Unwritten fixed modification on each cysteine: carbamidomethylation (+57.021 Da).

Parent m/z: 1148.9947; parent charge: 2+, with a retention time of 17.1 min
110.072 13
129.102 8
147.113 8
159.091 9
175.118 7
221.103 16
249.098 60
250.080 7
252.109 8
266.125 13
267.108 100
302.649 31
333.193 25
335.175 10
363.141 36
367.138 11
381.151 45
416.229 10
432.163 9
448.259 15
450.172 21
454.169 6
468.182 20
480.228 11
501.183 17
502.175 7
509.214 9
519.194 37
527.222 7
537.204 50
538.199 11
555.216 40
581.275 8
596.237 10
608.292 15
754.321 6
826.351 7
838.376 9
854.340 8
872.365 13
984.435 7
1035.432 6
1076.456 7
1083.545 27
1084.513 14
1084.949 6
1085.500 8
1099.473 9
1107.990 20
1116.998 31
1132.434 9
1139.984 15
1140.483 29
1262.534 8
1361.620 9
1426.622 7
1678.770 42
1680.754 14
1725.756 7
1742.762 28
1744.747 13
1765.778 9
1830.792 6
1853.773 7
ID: EHNSSPGYYDGRYW[+3.9949]TM[+15.9949]WK (85%)
Molecular formula: C103H137N27O32S
Calculated monoisotopic mass: 2295.9644 Da
Precursor error: +4.6 ppm
Matched intensity: 61%
Bond coverage: 8 of 17
Neutral mass: 2295.975 Da
Matched peaks: 267.108: b(2)+ | 249.098: b(2)-H2O+ | 537.204: b(5)-H2O+ | 381.151: b(3)+ | 1678.770: y(13)-CH4SO+ | 555.216: b(5)+ | 363.141: b(3)-H2O+ | 1116.998: prec-CH4SO++ | 1140.483: prec-NH3++ | 1742.762: y(13)+ | 333.193: y(2)+ | 450.172: b(4)-H2O+ | 468.182: b(4)+ | 1139.984: prec-H2O++ | 110.072: imm H | 480.228: y(3)+ | 596.237: internal PGYYD | 416.229: y(3)-CH4SO+ | 1132.434: b(10)-H2O+ | 159.091: imm W | 1361.620: y(10)-CH4SO+ | 581.275: y(4)+ | 854.340: b(8)-H2O+ | 147.113: y(1)+ | 252.109: internal HN | 129.102: y(1)-H2O+ | 527.222: a(5)+ | 754.321: y(5)-NH3+

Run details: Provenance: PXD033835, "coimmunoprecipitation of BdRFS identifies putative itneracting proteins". Sample species: Brachypodium distachyon. The study looks for proteins that interact with the Brachypodium distachyon Regulator of Stress and Flowering protein (BdRFS) in healthy leaf tissue. An N-terminally His-SUMO-tagged BdRFS, truncated by its first 45 residues to make it soluble, was used as bait for co-immunoprecipitation, and the eluted proteins were identified by LC-MS/MS. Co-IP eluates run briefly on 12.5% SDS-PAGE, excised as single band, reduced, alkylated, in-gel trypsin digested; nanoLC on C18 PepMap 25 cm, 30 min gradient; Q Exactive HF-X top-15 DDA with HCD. Sample conditions: material: leaf; health: healthy; extract: co-immunoprecipitation eluate, in-gel trypsin digest. Proteins were cut into peptides with trypsin. Fragmentation was done with HCD.